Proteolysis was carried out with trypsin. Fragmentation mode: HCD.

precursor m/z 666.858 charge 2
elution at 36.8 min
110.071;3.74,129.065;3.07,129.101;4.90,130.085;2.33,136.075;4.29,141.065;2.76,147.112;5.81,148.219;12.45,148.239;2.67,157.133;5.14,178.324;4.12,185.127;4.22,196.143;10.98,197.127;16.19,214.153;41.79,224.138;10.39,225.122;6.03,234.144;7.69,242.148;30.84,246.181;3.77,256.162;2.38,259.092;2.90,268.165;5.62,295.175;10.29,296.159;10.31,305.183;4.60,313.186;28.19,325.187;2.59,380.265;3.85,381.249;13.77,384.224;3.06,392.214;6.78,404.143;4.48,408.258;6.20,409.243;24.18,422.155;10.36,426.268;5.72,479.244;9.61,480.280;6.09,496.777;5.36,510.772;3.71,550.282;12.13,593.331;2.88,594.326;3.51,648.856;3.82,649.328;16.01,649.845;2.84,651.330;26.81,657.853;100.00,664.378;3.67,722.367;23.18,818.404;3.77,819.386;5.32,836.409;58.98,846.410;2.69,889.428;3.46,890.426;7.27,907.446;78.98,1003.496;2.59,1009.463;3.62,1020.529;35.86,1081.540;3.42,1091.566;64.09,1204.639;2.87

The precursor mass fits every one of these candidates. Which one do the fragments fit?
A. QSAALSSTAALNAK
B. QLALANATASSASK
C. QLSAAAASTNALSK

Answer: B, QLALANATASSASK.

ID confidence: confident
Ion assignments:
129.101  y1-H2O
130.085  y1-NH3
147.112  y1
157.133  int(LA-CO)
185.127  int(LA)
214.153  a2
224.138  b2-H2O
225.122  b2-NH3
234.144  y2
242.148  b2
256.162  int(ALA)
295.175  b3-H2O
296.159  b3-NH3
305.183  y3
313.186  b3
392.214  y4
408.258  b4-H2O
409.243  b4-NH3
426.268  b4
479.244  y5
480.280  b5-NH3
510.772  y11²⁺
550.282  y6
593.331  b6-H2O
594.326  b6-NH3
651.330  y7
657.853  precursor-H2O²⁺
664.378  b7-H2O
722.367  y8
818.404  y9-H2O
819.386  y9-NH3
836.409  y9
889.428  y10-H2O
890.426  y10-NH3
907.446  y10
1003.496  y11-NH3
1020.529  y11
1091.566  y12
1204.639  y13